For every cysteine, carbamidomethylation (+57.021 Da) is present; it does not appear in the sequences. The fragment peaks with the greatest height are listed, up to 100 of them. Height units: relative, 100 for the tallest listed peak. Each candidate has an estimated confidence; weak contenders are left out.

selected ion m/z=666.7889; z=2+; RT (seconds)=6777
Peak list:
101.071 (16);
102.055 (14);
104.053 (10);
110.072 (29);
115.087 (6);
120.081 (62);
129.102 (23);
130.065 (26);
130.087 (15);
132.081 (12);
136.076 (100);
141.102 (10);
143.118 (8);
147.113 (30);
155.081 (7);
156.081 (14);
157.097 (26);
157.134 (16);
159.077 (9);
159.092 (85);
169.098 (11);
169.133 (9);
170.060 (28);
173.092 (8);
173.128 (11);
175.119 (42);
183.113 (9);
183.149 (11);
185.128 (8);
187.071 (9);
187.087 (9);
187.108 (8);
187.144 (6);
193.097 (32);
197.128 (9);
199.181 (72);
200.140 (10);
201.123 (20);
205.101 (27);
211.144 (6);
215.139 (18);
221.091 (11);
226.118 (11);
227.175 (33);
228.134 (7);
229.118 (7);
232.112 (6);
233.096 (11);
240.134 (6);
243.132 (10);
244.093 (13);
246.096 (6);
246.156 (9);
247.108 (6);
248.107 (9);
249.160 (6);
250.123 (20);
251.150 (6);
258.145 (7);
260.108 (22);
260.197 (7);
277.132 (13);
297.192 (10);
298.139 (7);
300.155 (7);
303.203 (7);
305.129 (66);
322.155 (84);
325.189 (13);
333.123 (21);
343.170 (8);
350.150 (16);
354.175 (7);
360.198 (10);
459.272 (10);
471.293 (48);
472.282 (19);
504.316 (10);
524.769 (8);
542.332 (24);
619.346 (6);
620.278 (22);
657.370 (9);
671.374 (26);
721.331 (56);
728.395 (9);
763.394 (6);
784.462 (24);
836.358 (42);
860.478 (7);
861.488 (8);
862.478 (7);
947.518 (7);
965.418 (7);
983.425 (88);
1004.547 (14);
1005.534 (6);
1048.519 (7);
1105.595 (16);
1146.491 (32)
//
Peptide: none found

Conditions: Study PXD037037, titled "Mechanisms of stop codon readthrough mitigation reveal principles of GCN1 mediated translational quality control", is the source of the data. Organisms in this study: Caenorhabditis elegans and Homo sapiens. The proteins were cleaved with trypsin. Instrument: Q Exactive HF (fragmentation by HCD).